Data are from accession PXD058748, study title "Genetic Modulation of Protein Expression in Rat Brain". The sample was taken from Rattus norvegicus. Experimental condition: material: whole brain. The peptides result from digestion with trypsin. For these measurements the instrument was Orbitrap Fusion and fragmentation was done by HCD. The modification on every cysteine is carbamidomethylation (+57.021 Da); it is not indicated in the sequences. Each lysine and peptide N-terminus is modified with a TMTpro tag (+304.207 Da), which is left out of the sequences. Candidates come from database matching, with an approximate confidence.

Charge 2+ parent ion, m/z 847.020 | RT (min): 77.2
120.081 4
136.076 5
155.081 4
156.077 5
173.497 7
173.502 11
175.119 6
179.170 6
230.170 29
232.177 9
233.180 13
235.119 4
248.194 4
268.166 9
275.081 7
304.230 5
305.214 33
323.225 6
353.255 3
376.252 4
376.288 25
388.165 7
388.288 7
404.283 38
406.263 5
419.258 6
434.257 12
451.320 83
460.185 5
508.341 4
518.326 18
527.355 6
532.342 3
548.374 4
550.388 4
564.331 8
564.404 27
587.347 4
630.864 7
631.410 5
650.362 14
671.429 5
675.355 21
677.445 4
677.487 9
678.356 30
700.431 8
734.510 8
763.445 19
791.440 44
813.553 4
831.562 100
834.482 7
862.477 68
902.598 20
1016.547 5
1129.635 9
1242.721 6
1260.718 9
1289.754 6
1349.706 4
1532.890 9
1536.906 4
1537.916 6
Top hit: VNCLAPGLIK
Estimated confidence: low, 50%
Close rivals: VNCLAPGIIK (low, 50%)
Mass alone cannot separate the I and L versions.
Precursor neutral mass: 1692.025 Da
Fragment annotation (first sequence): 831.562 y5, 451.320 y1, 862.477 b5, 791.440 b4, 404.283 b1, 305.214 intact tag, 678.356 b3, 564.404 y2, 376.288 a1, 902.598 y6, 763.445 a4, 518.326 b2, 650.362 a3, 1129.635 b8, 268.166 internal PGL, 677.487 y3, 734.510 y4, 834.482 a5, 388.165 internal NCL, 275.081 internal NC, 1242.721 b9, 1289.754 y9, 1016.547 b7, 155.081 internal PG, 508.341 y7²⁺